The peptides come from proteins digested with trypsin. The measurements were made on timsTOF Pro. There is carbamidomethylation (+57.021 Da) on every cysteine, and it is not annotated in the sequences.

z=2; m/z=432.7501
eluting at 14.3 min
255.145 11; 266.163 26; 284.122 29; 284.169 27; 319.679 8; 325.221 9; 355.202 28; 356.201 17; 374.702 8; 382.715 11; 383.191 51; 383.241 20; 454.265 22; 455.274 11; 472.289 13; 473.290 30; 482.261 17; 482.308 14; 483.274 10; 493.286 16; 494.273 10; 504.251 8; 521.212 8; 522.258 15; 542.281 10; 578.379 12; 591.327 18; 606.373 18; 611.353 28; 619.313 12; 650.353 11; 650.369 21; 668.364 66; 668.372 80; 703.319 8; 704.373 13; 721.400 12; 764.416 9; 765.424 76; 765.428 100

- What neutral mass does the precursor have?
  863.486 Da, i.e. (m/z − 1.00728) × 2.

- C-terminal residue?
  Residue: lysine (K).

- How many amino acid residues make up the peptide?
  Length: 8 residues.

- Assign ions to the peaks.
  284.169,y2
383.241,y3
482.308,y4
611.353,y5
668.372,y6
765.424,y7
383.191,b4
482.261,b5
266.163,y2-H2O
374.702,y7-NH3++
454.265,a5
284.122,internal-PGE

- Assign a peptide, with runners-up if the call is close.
    VPGEVVHK	99%

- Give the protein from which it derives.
  ADP-heptose--LPS heptosyltransferase (CCNA_00390, A0A0H3C4G4), residues 109 to 116.

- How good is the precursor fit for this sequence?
  -1.0 ppm, based on a calculated m/z of 432.7505.

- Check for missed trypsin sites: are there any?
  None present.